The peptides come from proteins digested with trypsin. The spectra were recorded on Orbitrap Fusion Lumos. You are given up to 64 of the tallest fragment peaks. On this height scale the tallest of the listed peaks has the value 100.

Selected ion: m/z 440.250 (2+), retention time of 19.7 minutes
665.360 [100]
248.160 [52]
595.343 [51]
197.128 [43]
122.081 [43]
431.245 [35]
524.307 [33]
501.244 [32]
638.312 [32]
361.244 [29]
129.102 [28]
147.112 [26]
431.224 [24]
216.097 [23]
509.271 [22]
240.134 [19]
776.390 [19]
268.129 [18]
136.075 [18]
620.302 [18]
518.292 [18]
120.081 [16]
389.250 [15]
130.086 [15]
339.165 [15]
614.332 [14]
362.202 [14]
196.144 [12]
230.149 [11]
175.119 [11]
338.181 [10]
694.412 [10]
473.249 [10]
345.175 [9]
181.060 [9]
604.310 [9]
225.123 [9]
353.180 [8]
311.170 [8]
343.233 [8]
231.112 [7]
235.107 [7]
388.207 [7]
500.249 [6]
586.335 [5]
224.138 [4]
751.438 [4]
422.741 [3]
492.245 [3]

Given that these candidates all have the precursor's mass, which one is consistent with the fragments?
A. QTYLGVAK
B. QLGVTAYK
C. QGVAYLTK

Final answer: C, QGVAYLTK. Matched b and y fragment ions: 2 for A, 2 for B and 7 for C.

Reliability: 99%
Interpreted peaks: 248.160: y2, 595.343: y5, 431.245: precursor-18(2+), 524.307: y4, 501.244: b5-18, 361.244: y3, 129.102: y1-18, 147.112: y1, 268.129: b3-17, 136.075: immonium Y, 130.086: y1-17, 339.165: b4-17, 614.332: b6-18, 230.149: y2-18, 338.181: b4-18, 694.412: y6, 343.233: y3-18, 235.107: internal-AY, 751.438: y7